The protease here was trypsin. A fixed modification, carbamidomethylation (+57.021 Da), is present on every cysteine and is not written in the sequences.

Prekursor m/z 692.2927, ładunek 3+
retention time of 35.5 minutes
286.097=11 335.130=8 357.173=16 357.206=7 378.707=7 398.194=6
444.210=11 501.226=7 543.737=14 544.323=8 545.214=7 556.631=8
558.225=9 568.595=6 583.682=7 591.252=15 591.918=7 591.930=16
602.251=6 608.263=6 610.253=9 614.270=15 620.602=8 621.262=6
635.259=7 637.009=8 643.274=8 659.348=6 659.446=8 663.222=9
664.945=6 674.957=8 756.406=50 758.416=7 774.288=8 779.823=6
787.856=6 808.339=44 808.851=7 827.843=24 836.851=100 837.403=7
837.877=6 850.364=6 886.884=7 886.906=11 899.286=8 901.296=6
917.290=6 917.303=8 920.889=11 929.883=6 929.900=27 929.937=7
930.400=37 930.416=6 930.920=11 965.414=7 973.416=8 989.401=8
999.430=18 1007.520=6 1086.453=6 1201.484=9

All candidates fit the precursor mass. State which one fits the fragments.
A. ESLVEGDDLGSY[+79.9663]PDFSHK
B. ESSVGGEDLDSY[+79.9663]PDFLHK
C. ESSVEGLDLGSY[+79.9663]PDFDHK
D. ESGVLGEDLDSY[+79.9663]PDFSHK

Which one? B, ESSVGGEDLDSY[+79.9663]PDFLHK.

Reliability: confident
Interpreted peaks: 378.707 (y6²⁺) | 543.737 (y8²⁺) | 544.323 (y4) | 659.348 (y5) | 756.406 (y6) | 779.823 (y12²⁺) | 808.339 (y13²⁺) | 827.843 (y14-H2O²⁺) | 836.851 (y14²⁺) | 920.889 (y16-H2O²⁺) | 929.900 (y16²⁺) | 930.400 (y16²⁺+i) | 973.416 (y17²⁺) | 989.401 (b10) | 999.430 (y7) | 1086.453 (y8) | 1201.484 (y9)